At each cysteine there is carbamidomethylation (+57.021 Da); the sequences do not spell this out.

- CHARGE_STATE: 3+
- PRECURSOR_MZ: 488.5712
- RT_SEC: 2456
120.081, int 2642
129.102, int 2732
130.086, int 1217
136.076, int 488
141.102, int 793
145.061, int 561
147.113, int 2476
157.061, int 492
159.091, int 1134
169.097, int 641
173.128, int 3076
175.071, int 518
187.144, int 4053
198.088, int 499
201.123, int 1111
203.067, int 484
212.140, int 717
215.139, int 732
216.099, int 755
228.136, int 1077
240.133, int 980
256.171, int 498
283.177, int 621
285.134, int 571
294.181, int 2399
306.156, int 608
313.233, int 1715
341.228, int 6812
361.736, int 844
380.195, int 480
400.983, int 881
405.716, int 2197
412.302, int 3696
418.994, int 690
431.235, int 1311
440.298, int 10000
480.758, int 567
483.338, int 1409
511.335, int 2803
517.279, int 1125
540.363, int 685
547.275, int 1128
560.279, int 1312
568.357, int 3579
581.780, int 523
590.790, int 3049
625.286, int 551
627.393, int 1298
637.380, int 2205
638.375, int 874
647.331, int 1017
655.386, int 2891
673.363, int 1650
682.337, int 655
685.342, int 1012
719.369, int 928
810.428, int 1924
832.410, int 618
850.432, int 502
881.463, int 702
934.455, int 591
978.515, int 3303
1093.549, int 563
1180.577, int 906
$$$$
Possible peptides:
1. TLWEECKPCLK 0.90
Modifications: only the fixed ones
Molecular formula: C64H102N16O19S2
Calculated mass: 1462.6949 Da
Precursor mass error: -2.1 ppm
Bonds covered: 4 of 10
Protein: Clusterin (clu, A0A8C4DXL4)
Residues: 114-124
Organism: Dicentrarchus labrax
Neutral mass: 1462.692 Da
Residues whose order the peaks leave open: T1-L2, W3-E4, E5-K7, P8-L10
Assigned peaks: y1 147.11 | y4 517.28 | y7 934.46 | y9^2 625.29 | b2 215.14 | y1-H2O 129.10 | y1-NH3 130.09 | a2 187.14 | imm W 159.09

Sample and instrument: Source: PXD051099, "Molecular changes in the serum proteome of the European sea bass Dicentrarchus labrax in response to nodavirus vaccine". The specimen is from Dicentrarchus labrax. Enzyme: trypsin. Acquisition was done on Orbitrap Exploris 480.